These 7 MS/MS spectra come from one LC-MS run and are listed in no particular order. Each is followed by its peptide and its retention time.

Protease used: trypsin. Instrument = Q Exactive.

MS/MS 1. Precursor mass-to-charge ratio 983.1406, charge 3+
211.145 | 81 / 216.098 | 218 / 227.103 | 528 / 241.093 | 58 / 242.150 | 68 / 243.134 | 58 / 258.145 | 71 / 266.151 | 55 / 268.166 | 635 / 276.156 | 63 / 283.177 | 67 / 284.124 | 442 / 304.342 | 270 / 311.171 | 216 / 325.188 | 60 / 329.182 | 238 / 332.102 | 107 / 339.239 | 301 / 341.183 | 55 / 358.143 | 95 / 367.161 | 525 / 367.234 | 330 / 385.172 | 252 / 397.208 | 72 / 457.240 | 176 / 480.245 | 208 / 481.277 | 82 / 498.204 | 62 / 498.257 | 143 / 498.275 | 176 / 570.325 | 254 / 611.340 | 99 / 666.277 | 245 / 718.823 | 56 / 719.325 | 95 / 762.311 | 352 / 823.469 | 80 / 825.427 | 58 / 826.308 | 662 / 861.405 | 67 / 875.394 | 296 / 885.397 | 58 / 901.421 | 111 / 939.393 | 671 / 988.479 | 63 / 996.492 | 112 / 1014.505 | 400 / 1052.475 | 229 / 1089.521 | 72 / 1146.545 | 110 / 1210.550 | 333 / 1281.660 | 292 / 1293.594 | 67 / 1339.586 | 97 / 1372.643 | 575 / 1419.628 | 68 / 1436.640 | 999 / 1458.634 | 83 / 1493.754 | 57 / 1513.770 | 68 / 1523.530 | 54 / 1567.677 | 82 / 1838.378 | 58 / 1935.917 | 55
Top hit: GASLQIGNC(cam)LPIGVMPEGTIIC(cam)NM(ox)EEK
Match confidence: very strong, 99%
Peaks accounted for: [(276.156, "y(2)"), (666.277, "y(5)"), (826.308, "y(6)"), (939.393, "y(7)"), (1052.475, "y(8)"), (1210.550, "y(10)"), (1339.586, "y(11)"), (1436.640, "y(12)"), (718.823, "y(12) 2+"), (1567.677, "y(13)"), (216.098, "b(3)"), (329.182, "b(4)"), (457.240, "b(5)"), (570.325, "b(6)"), (901.421, "b(9)"), (1014.505, "b(10)"), (1281.660, "b(13)"), (258.145, "y(2)-H2O"), (762.311, "y(6)-CH4SO"), (875.394, "y(7)-CH4SO"), (988.479, "y(8)-CH4SO"), (1089.521, "y(9)-CH4SO"), (1146.545, "y(10)-CH4SO"), (1372.643, "y(12)-CH4SO"), (311.171, "b(4)-H2O"), (996.492, "b(10)-H2O"), (1493.754, "b(15)-H2O"), (211.145, "internal-LP"), (227.103, "internal-PE"), (242.150, "internal-LQ"), (268.166, "internal-PIG"), (284.124, "internal-PEG"), (332.102, "internal-GNC(cam)"), (358.143, "internal-MPE"), (367.234, "internal-PIGV"), (385.172, "internal-PEGT"), (498.257, "internal-PEGTI"), (498.275, "internal-PIGVM"), (611.340, "internal-PEGTII"), (719.325, "y(12) 2+ M+1")]
Recorded at 90.4 min

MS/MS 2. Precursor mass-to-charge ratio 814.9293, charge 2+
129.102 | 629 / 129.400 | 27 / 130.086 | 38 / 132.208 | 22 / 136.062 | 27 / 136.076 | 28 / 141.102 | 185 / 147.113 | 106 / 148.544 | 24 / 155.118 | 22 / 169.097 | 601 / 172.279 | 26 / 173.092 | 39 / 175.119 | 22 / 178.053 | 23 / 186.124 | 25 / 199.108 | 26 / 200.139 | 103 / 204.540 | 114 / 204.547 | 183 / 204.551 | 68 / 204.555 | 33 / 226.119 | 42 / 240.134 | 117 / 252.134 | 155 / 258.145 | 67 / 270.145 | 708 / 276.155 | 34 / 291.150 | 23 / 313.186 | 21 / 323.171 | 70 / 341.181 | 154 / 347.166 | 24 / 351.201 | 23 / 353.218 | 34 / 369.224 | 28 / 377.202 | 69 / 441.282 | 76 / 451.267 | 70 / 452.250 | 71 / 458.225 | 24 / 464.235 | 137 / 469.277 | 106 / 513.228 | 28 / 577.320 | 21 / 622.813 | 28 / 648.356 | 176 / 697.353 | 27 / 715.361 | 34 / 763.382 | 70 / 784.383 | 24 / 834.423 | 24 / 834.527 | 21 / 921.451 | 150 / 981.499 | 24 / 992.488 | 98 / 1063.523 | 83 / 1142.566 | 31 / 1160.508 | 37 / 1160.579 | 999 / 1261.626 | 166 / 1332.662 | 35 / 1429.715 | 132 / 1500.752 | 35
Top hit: KAPATPAASADALSTEK
Match confidence: very strong, 99%
Peaks accounted for: [(147.113, "y(1)"), (276.155, "y(2)"), (377.202, "y(3)"), (464.235, "y(4)"), (577.320, "y(5)"), (648.356, "y(6)"), (763.382, "y(7)"), (834.423, "y(8)"), (921.451, "y(9)"), (992.488, "y(10)"), (1063.523, "y(11)"), (1160.579, "y(12)"), (1261.626, "y(13)"), (1332.662, "y(14)"), (1429.715, "y(15)"), (715.361, "y(15) 2+"), (1500.752, "y(16)"), (200.139, "b(2)"), (469.277, "b(5)"), (981.499, "b(11)"), (129.102, "y(1)-H2O"), (130.086, "y(1)-NH3"), (258.145, "y(2)-H2O"), (1142.566, "y(12)-H2O"), (351.201, "b(4)-NH3"), (451.267, "b(5)-H2O"), (452.250, "b(5)-NH3"), (441.282, "a(5)"), (141.102, "internal-AP-CO"), (169.097, "internal-AP"), (173.092, "internal-AT"), (199.108, "internal-TP"), (240.134, "internal-APA"), (252.134, "internal-PAT-H2O"), (270.145, "internal-PAT"), (341.181, "internal-APAT"), (513.228, "internal-PAASAD")]
Recorded at 39.0 min

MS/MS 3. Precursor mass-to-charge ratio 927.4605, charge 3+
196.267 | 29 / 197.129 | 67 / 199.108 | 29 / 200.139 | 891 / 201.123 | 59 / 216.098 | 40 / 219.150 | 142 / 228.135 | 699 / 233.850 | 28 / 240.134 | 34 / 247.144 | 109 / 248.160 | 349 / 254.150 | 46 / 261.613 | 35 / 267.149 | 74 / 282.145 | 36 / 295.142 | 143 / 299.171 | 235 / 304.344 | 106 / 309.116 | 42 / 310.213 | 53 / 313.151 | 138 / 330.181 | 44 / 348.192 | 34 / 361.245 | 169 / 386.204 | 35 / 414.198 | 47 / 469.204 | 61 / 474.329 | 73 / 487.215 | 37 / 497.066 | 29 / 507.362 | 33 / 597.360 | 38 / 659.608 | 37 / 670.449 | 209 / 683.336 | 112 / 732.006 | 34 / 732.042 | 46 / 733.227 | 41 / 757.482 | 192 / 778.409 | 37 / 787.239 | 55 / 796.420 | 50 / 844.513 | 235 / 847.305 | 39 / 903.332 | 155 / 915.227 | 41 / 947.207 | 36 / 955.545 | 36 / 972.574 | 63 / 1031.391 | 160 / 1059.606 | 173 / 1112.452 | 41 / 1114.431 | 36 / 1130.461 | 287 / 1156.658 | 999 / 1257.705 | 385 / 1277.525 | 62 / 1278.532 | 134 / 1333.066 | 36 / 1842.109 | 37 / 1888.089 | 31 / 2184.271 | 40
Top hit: NIASGDDDENVFFVTPSQSSPVIITK
Match confidence: very strong, 99%
Peaks accounted for: [(248.160, "y(2)"), (361.245, "y(3)"), (474.329, "y(4)"), (670.449, "y(6)"), (757.482, "y(7)"), (844.513, "y(8)"), (972.574, "y(9)"), (1059.606, "y(10)"), (1156.658, "y(11)"), (1257.705, "y(12)"), (228.135, "b(2)"), (299.171, "b(3)"), (386.204, "b(4)"), (1031.391, "b(10)"), (1130.461, "b(11)"), (1277.525, "b(12)"), (955.545, "y(9)-NH3"), (282.145, "b(3)-NH3"), (1112.452, "b(11)-H2O"), (200.139, "a(2)"), (197.129, "internal-PV"), (199.108, "internal-TP"), (201.123, "internal-VT"), (216.098, "internal-SQ"), (219.150, "internal-VF-CO"), (247.144, "internal-VF"), (267.149, "internal-FF-CO"), (295.142, "internal-FF"), (310.213, "internal-PVI"), (313.151, "internal-PSQ"), (330.181, "internal-FVT-H2O"), (348.192, "internal-FVT"), (414.198, "internal-TPSQ"), (487.215, "internal-PSQSS")]
Recorded at 85.0 min

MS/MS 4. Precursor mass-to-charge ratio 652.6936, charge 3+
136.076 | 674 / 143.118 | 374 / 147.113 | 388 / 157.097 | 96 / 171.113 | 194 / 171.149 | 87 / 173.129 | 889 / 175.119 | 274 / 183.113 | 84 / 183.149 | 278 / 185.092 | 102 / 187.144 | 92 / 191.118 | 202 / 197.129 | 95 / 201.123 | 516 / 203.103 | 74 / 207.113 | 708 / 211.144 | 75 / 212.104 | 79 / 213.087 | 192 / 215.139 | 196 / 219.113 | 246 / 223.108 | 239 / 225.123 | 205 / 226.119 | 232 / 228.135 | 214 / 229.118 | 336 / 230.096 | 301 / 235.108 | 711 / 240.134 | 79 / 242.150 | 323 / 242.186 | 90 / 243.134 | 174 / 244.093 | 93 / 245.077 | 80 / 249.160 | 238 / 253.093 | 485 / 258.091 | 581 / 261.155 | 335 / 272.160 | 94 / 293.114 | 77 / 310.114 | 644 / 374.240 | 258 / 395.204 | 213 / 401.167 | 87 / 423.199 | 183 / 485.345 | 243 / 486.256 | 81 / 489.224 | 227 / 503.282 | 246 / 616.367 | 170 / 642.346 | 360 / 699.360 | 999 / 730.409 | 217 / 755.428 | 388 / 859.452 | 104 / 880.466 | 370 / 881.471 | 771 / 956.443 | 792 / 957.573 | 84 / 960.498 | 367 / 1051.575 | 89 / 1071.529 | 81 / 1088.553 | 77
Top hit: LKDEVGILQTENIELNK
Match confidence: very strong, 99%
Peaks accounted for: [(147.113, "y(1)"), (261.155, "y(2)"), (374.240, "y(3)"), (503.282, "y(4)"), (616.367, "y(5)"), (730.409, "y(6)"), (859.452, "y(7)"), (960.498, "y(8)"), (1088.553, "y(9)"), (242.186, "b(2)"), (486.256, "b(4)"), (642.346, "b(6)"), (755.428, "b(7)"), (1071.529, "y(9)-NH3")]
Recorded at 67.9 min

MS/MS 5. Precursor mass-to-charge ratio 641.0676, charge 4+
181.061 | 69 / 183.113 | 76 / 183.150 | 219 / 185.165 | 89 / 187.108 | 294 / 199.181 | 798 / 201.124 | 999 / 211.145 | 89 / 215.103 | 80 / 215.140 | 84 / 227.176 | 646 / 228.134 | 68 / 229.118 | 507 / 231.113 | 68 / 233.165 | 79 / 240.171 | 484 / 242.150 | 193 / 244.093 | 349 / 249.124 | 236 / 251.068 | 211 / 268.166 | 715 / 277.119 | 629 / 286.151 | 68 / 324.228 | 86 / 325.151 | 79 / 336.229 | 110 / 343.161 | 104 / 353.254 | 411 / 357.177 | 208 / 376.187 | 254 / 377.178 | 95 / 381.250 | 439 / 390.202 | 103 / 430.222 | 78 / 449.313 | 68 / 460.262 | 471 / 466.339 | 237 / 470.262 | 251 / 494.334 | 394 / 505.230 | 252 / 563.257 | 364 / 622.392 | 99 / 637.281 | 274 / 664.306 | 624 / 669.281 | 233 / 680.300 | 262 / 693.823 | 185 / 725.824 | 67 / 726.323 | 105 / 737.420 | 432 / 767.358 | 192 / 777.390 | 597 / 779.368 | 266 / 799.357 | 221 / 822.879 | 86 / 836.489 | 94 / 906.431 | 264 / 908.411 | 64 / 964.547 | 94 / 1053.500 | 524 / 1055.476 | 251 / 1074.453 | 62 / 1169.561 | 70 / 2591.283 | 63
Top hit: GPILLQDVQFLDEM(ox)SHFDRER
Match confidence: very strong, 99%
Peaks accounted for: [(460.262, "y(3)"), (669.281, "y(10) 2+"), (725.824, "y(11) 2+"), (799.357, "y(12) 2+"), (268.166, "b(3)"), (381.250, "b(4)"), (494.334, "b(5)"), (622.392, "b(6)"), (737.420, "b(7)"), (836.489, "b(8)"), (964.547, "b(9)"), (286.151, "y(2)-H2O"), (637.281, "y(10)-CH4SO 2+"), (693.823, "y(11)-CH4SO 2+"), (767.358, "y(12)-CH4SO 2+"), (240.171, "a(3)"), (353.254, "a(4)"), (466.339, "a(5)"), (324.228, "internal-PIL"), (343.161, "internal-QDV"), (357.177, "internal-LQD"), (376.187, "internal-FLD"), (470.262, "internal-LLQD"), (505.230, "internal-FLDE"), (726.323, "y(11) 2+ M+1")]
Recorded at 86.1 min

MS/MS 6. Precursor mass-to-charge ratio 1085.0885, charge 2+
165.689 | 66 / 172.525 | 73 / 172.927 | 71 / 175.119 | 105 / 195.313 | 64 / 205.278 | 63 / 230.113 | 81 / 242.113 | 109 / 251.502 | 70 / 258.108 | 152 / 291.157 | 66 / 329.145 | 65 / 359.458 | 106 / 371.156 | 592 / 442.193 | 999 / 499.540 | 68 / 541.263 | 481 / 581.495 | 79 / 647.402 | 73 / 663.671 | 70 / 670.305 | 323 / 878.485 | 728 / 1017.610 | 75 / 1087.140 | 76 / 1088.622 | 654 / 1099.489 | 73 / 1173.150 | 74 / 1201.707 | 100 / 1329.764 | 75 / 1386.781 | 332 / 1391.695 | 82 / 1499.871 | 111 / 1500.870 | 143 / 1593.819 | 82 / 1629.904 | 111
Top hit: (ac)-AAGEAVELGQLPIPHLENLR
Match confidence: very strong, 99%
Peaks accounted for: [(175.119, "y(1)"), (878.485, "y(7)"), (1088.622, "y(9)"), (1201.707, "y(10)"), (1329.764, "y(11)"), (1386.781, "y(12)"), (1499.871, "y(13)"), (242.113, "b(3)"), (371.156, "b(4)"), (442.193, "b(5)"), (541.263, "b(6)"), (670.305, "b(7)"), (258.108, "internal-AGE"), (329.145, "internal-AGEA"), (1500.870, "y(13) M+1")]
Recorded at 97.0 min

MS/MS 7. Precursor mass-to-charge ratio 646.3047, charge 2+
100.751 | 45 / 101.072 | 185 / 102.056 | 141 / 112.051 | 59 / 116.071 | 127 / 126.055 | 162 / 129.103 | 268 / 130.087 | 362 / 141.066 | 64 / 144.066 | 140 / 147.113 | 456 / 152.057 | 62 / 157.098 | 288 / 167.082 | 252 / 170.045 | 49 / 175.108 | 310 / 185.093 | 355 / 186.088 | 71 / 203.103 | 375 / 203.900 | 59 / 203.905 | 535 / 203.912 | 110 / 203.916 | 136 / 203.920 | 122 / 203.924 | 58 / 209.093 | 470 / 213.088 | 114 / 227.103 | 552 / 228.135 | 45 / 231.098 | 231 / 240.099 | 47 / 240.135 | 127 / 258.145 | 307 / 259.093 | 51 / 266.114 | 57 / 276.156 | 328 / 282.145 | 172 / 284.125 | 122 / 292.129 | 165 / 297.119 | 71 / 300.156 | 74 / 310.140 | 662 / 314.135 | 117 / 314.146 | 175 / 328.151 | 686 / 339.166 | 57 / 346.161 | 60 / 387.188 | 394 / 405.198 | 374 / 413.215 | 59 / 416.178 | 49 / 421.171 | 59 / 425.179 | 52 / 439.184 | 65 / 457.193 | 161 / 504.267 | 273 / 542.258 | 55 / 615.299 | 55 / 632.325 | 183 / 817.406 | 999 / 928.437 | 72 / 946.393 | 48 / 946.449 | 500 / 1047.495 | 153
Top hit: (ac)-TTTEGQQVEEK
Match confidence: very strong, 99%
Peaks accounted for: [(147.113, "y(1)"), (276.156, "y(2)"), (405.198, "y(3)"), (504.267, "y(4)"), (632.325, "y(5)"), (817.406, "y(7)"), (946.449, "y(8)"), (1047.495, "y(9)"), (144.066, "b(1)"), (346.161, "b(3)"), (129.103, "y(1)-H2O"), (130.087, "y(1)-NH3"), (258.145, "y(2)-H2O"), (387.188, "y(3)-H2O"), (615.299, "y(5)-NH3"), (928.437, "y(8)-H2O"), (227.103, "b(2)-H2O"), (328.151, "b(3)-H2O"), (457.193, "b(4)-H2O"), (116.071, "a(1)"), (175.108, "internal-TT-CO"), (185.093, "internal-TT-H2O"), (186.088, "internal-GQ"), (203.103, "internal-TT"), (213.088, "internal-TE-H2O"), (228.135, "internal-QV"), (231.098, "internal-TE"), (259.093, "internal-EE"), (314.146, "internal-GQQ"), (413.215, "internal-GQQV"), (416.178, "internal-TEGQ"), (101.072, "Q immonium"), (102.056, "E immonium")]
Recorded at 30.7 min